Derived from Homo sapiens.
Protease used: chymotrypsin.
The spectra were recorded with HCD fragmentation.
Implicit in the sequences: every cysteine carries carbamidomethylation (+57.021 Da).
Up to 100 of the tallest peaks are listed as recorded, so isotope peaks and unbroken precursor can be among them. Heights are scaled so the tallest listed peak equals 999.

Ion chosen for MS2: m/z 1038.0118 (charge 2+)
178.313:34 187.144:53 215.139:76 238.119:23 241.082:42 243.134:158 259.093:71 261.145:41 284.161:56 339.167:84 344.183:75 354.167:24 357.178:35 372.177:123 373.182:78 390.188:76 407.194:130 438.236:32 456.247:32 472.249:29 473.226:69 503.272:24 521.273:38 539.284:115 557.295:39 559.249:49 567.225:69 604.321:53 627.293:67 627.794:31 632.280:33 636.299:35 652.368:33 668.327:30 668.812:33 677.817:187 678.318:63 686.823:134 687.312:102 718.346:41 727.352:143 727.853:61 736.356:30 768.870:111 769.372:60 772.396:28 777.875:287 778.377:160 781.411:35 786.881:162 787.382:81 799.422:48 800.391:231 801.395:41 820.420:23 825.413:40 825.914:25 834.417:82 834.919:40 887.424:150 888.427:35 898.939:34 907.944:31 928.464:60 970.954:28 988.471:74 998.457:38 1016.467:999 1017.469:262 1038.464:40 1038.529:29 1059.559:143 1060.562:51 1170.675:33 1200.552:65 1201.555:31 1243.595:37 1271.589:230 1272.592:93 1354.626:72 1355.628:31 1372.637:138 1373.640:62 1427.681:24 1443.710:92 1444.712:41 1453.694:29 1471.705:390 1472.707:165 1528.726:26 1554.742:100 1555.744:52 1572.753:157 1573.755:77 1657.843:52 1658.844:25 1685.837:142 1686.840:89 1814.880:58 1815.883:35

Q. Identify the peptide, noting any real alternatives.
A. RTDGEGALSEPSATVTIEEL 99%

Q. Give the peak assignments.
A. 1016.467 (b10), 1471.705 (b15), 777.875 (b16-H2O^2+), 1017.469 (b10 13C), 800.391 (b8), 1271.589 (b13), 677.817 (b14-H2O^2+), 1472.707 (b15 13C), 786.881 (b16^2+), 778.377 (b16-H2O^2+ 13C), 243.134 (y2-H2O), 1572.753 (b16), 887.424 (b9), 727.352 (b15-H2O^2+), 1059.559 (y10), 1685.837 (b17), 1372.637 (b14), 686.823 (b14^2+), 372.177 (y3-H2O), 687.312 (b7), 1554.742 (b16-H2O), 1272.592 (b13 13C), 1443.710 (a15), 1686.840 (b17 13C), 834.417 (b17-H2O^2+), 787.382 (b16^2+ 13C), 1573.755 (b16 13C), 390.188 (y3), 215.139 (int(TI)), 344.183 (int(TIE)), 988.471 (a10), 1354.626 (b14-H2O), 259.093 (int(EE)), 473.226 (int(TIEE)), 627.293 (b13-H2O^2+), 1200.552 (b12), 678.318 (b14-H2O^2+ 13C), 1373.640 (b14 13C), 727.853 (b15-H2O^2+ 13C), 1814.880 (b18), 604.321 (y5), 187.144 (int(TI-CO)), 1555.744 (b16-H2O 13C), 1657.843 (a17), 1060.562 (y10 13C), 559.249 (b5), 241.082 (int(EE-H2O)), 801.395 (b8 13C), 1444.712 (a15 13C), 261.145 (y2), 834.919 (b17-H2O^2+ 13C), 557.295 (int(PSATVT)), 998.457 (b10-H2O), 1243.595 (a13), 357.178 (int(PSAT)), 636.299 (b13^2+), 888.427 (b9 13C), 1815.883 (b18 13C), 898.939 (b18-H2O^2+), 456.247 (int(PSATV)), 1355.628 (b14-H2O 13C), 627.794 (b13-H2O^2+ 13C), 1201.555 (b12 13C), 907.944 (b18^2+), 736.356 (b15^2+), 1453.694 (b15-H2O), 772.396 (a8), 1658.844 (a17 13C), 503.272 (y4)

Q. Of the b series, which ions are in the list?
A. b5, b7, b8, b9, b10, b12, b13, b14, b15, b16, b17 and b18.